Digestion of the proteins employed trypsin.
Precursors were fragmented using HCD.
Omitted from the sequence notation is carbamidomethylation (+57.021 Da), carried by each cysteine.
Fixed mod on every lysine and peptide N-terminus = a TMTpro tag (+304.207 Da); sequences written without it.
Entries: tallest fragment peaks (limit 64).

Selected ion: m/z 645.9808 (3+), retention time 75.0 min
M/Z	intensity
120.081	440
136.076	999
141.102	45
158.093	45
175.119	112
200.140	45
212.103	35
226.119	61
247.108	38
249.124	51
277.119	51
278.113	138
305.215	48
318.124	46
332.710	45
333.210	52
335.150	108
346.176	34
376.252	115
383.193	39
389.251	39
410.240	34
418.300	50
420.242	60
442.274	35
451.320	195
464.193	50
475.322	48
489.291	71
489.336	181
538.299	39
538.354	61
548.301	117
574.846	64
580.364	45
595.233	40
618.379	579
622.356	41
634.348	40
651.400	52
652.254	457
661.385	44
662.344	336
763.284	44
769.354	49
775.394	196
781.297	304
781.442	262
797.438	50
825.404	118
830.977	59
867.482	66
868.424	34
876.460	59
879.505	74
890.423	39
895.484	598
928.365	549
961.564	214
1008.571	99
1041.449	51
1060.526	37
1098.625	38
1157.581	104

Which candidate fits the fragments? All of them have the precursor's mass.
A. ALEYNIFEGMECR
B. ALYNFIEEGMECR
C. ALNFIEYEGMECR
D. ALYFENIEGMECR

Option A: ALEYNIFEGMECR.

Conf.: 99%
Fragment matches: immonium F = 120.081 | immonium Y = 136.076 | y1-NH3+ = 158.093 | y1+ = 175.119 | internal-FE-CO = 249.124 | internal-FE = 277.119 | internal-YN = 278.113 | intact tag = 305.215 | y2-NH3+ = 318.124 | y2+ = 335.150 | b1+ = 376.252 | y3+ = 464.193 | b2+ = 489.336 | y4+ = 595.233 | b3+ = 618.379 | y5+ = 652.254 | y6-H2O+ = 763.284 | y6+ = 781.297 | b4+ = 781.442 | b5+ = 895.484 | y7+ = 928.365 | b6+ = 1008.571 | y8+ = 1041.449